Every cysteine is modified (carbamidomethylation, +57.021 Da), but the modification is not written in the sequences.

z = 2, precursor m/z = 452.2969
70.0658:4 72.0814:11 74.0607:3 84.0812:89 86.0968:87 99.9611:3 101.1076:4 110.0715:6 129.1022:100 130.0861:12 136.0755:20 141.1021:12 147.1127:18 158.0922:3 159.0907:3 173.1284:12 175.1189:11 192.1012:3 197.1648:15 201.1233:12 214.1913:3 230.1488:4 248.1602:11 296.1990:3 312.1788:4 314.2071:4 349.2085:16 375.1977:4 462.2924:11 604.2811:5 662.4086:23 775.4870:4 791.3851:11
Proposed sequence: KISIITTK (prob. 99%)
Modifications: none | Elemental formula: C41H78N10O12 | Protein: Uncharacterized protein (DPMN_118122, A0A9D4JN80) | Species: Dreissena polymorpha | Stretches of unproven order: S3-I4
Matched peaks: y1-H2O 129.1022; imm K-NH3 84.0812; imm L/I 86.0968; y6 662.4086; y1 147.1127; y3 349.2085; y1-NH3 130.0861; y2 248.1602; y4 462.2924; y7 775.4870; y2-H2O 230.1488; a1 101.1076; internal ISI 314.2071; imm T 74.0607; a2 214.1913; internal ISI-H2O 296.1990

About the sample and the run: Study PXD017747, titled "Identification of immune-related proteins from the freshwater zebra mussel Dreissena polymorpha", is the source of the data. Source organism: Dreissena polymorpha. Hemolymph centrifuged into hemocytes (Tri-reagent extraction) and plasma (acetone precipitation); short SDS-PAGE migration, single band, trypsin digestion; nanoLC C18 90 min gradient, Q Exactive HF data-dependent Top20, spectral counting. Digestion protease: trypsin. Analysis was carried out on Q Exactive HF.